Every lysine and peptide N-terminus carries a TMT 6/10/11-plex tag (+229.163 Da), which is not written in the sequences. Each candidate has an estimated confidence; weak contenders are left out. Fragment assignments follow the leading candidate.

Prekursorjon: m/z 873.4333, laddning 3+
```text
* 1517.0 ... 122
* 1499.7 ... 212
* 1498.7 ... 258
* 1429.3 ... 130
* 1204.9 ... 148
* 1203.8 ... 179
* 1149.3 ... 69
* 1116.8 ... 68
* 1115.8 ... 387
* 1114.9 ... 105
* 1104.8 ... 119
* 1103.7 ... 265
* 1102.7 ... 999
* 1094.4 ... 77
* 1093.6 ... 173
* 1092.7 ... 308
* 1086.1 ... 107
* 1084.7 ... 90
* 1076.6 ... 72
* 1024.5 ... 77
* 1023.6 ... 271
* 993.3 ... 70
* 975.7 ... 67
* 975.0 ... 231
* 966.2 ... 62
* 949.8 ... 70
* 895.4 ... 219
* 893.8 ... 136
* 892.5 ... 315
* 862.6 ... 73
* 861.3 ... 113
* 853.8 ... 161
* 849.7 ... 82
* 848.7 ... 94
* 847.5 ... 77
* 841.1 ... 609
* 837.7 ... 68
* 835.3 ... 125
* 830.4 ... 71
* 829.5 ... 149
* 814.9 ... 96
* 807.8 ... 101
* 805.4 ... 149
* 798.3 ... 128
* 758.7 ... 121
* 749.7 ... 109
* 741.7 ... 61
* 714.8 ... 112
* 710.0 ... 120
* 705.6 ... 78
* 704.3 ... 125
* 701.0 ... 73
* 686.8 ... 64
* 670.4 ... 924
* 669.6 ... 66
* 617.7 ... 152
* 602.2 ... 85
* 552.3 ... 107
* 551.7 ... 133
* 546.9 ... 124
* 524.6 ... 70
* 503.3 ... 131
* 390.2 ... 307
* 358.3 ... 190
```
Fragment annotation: y(3) +SQR = 390.2; y(4) +L = 503.3; y(6) +SN = 704.3; y(7) +T = 805.4; y(8) +S = 892.5; y(10) +PL = 1102.7; y(10)^2 = 551.7; y(11) +T = 1203.8; y(11)^2 = 602.2; y(13)^2 +PQ = 714.8; y(15)^2 +QS(+79.97) = 862.6; y(17)^2 +PQ = 975.0; b(1) +Q = 358.3; b(4) +PSQ = 670.4; b(6) +PQ = 895.4; b(7) +Q = 1023.6; b(12)^2 = 807.8; y(17)-H2O^2 = 966.2; b(8)-H3PO4 = 1092.7; b(11)-H2O = 1498.7; b(11)-H3PO4^2 = 710.0; b(13)-H3PO4^2 = 814.9; y(14)-H3PO4^2 or b(11)-H2O^2 = 749.7; b(12)-H3PO4^2 or b(11)^2 = 758.7; y(14)^2 or b(12)-H2O^2 = 798.3; precursor-H3PO4^3 = 841.1; b(7) iso1 = 1024.5; b(8)-H3PO4 iso1 = 1093.6; y(10) iso1 = 1103.7; y(11) iso1 = 1204.9; b(11)-H2O iso1 = 1499.7
Match: QPSQPQQS(+79.97)PQTPLSTSNLSQR
Chance of being right: 0.98
Modifications: phosphorylation on S8
Chemical formula: C103[13C]4H178N32[15N]O41P
Error: +3.1 ppm
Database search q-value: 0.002
Neutral mass: 2617.278 Da

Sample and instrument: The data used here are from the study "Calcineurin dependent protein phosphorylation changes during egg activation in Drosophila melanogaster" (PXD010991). The sample originates from Drosophila melanogaster. Sample conditions: material: mature oocytes and activated unfertilized eggs (mixed in TMT set); extract: global proteome (high-pH reversed-phase fractions combined); mixed conditions: control and calcineurin-perturbed germline, oocyte and activated egg. The enzyme used for digestion was trypsin. For these measurements the instrument was Orbitrap Fusion. Fragment tolerance: 0.5 m/z.